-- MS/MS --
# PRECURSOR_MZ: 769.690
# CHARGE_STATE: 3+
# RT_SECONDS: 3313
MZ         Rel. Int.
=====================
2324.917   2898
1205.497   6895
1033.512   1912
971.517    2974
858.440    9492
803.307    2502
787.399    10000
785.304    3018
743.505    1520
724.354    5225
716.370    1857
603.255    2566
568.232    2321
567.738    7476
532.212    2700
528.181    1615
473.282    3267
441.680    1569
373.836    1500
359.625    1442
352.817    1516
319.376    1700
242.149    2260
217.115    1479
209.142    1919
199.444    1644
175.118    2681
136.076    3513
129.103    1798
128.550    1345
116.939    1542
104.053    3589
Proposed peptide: [Acetyl]-ADRDESSPYAAMLAAQDVAQR - moderate
Precursor neutral mass: 2306.048 Da
Fragment matches:
787.40 y7
858.44 y8
567.74 b10++
1205.50 b11
104.05 imm. M
136.08 imm. Y
473.28 y4
785.30 b7-H2O
971.52 y9
532.21 b9++
175.12 y1
603.26 b11++
803.31 b7
716.37 y6
441.68 b8-H2O++

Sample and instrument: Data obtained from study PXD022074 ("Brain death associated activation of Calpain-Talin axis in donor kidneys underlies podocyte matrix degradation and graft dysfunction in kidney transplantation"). Material from Homo sapiens was analysed. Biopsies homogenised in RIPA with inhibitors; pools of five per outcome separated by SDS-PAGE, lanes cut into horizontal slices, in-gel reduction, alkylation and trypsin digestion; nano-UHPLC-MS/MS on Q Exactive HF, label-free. Recorded for this sample: run type: fraction series; material: kidney cortex biopsy, pooled; fraction: gel slice 22. Protease: trypsin. MS instrument: Q Exactive HF.